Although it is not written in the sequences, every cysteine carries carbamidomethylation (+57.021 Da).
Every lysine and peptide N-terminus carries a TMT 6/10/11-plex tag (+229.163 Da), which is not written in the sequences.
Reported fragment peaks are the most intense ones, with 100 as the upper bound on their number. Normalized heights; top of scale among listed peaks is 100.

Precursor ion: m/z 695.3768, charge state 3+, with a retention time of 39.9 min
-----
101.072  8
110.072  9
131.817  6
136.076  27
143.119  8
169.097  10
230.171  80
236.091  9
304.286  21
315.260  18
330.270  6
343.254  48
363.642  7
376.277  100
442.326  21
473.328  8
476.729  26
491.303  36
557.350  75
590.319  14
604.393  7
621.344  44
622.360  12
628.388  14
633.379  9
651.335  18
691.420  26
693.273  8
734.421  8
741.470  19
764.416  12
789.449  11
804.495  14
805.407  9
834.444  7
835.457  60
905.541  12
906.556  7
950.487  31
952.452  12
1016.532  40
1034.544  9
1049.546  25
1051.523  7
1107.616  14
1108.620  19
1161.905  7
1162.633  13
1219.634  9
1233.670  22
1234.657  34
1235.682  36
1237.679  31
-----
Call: GMTASQM[Oxidation]VQTLSLDK, probability 0.99
Modifications: oxidation on M7
Formula: C82[13C]8H156N20[15N]2O29S2
Precursor error: +1.3 ppm
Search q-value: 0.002
Assignments: imm(Q) (101.072) | whole tag (230.171) | y1 (376.277) | y2 (491.303) | b4 (590.319) | y3 (604.393) | y4 (691.420) | y5 (804.495) | b6 (805.407) | y6 (905.541) | b7 (952.452) | b8 (1051.523)

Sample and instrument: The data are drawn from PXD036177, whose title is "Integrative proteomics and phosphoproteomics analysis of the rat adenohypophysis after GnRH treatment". The sample comes from Rattus norvegicus. The sample: material: adenohypophysis; multiplexed conditions: negative control and GnRH (gonadorelin) treated. Proteins were subjected to digestion with trypsin. The spectra come from Q Exactive HF, and fragmentation was by HCD.